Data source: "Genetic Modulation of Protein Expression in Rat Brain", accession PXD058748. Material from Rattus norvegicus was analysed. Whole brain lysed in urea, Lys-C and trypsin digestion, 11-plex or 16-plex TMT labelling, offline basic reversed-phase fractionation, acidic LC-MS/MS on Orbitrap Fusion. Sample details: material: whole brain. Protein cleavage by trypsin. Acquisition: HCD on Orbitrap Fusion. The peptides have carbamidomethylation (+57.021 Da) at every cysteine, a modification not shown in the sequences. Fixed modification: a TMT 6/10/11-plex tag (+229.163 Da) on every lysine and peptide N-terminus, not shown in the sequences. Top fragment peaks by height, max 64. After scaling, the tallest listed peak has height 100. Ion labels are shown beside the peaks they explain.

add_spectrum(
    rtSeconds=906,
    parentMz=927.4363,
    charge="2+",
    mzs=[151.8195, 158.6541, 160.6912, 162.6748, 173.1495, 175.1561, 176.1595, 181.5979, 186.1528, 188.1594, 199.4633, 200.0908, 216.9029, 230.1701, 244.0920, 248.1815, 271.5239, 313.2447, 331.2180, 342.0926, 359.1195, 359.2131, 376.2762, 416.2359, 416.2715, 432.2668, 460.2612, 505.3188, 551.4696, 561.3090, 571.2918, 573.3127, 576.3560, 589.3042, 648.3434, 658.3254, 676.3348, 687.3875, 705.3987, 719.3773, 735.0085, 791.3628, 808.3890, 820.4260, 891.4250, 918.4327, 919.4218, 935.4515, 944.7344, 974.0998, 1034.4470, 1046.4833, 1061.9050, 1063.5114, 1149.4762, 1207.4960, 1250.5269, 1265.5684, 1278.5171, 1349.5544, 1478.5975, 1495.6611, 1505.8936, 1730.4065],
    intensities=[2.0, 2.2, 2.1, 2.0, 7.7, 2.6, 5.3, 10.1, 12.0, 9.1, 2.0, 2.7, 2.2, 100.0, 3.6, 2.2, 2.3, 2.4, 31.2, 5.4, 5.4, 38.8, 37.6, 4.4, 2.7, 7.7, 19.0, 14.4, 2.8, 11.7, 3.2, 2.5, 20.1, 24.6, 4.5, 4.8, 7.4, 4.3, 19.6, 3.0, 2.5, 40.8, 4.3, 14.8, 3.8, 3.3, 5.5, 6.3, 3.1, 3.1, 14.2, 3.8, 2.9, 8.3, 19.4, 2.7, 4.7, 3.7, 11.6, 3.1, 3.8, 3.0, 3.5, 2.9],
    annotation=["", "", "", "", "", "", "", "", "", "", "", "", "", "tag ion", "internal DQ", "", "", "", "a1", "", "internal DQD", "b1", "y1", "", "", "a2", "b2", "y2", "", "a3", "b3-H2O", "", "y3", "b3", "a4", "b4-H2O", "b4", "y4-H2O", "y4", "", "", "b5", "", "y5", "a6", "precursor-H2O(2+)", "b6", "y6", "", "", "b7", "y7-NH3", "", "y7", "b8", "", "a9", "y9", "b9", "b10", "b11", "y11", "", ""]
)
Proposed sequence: ETESDQDDEAEK
Assignment confidence: 0.99
Formula: C69[13C]8H122N16[15N]2O34 | Monoisotopic mass: 1852.8580 Da | Share of listed intensity explained: 82% | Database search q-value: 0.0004 | Protein: Ankyrin 3 (Ank3, A0ABK0M8U1) | Residues: 1403-1414 | Observed mass: 1852.858 Da | Stretches of unproven order: none